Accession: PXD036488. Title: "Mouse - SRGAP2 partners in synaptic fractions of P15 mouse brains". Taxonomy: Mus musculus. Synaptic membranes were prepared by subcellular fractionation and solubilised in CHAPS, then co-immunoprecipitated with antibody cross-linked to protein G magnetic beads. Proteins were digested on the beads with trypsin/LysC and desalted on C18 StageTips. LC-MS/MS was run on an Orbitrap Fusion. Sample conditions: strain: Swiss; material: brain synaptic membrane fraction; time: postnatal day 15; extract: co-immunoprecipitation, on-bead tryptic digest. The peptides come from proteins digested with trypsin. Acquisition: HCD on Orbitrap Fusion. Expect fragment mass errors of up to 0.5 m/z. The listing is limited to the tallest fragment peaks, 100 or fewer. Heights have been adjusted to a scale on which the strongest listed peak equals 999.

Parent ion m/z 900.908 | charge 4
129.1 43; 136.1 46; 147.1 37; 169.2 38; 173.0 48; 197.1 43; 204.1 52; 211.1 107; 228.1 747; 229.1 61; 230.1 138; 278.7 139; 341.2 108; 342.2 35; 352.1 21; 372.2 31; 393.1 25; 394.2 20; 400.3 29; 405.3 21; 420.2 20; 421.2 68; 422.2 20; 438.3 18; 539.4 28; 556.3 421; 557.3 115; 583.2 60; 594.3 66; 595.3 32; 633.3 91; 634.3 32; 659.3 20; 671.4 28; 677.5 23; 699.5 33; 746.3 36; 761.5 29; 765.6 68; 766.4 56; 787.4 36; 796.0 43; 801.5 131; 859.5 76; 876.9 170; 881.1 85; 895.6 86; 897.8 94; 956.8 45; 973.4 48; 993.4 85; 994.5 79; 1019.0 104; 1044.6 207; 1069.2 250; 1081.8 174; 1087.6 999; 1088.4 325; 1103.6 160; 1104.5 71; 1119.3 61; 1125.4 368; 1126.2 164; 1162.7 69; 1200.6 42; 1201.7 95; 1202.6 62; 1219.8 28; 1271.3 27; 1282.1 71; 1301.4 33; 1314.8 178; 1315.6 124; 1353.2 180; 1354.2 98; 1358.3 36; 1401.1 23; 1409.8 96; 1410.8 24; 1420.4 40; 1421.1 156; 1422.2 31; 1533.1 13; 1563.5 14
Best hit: VQIPVSHPDPEPVSDNEDDSYDEEVHDPRAGR, fairly high
Modifications: none
Calculated monoisotopic mass: 3599.6037 Da
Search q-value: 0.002
Source protein: Tight junction protein 1 (Tjp1, P39447)
Position in protein: 112-143
Taxon: Mus musculus
Neutral mass: 3599.603 Da
Fragment ions: 230.1 = y4(2+) | 556.3 = y5 | 278.7 = y5(2+) | 671.4 = y6 | 583.2 = y10(2+) | 881.1 = y15(2+) | 1103.6 = y19(2+) | 1201.7 = y21(2+) | 801.5 = y21(3+) | 1314.8 = y23(2+) | 876.9 = y23(3+) | 1087.6 = y29(3+) | 1125.4 = y30(3+) | 228.1 = b2 | 341.2 = b3 | 438.3 = b4 | 761.5 = b7 | 973.4 = b9 | 539.4 = y5-NH3 | 211.1 = b2-NH3 | 420.2 = b4-H2O | 421.2 = b4-NH3 | 993.4 = y26(3+) or y17-H2O(2+) | 136.1 = imm. Y | 422.2 = b4-NH3 M+1 | 557.3 = y5 M+1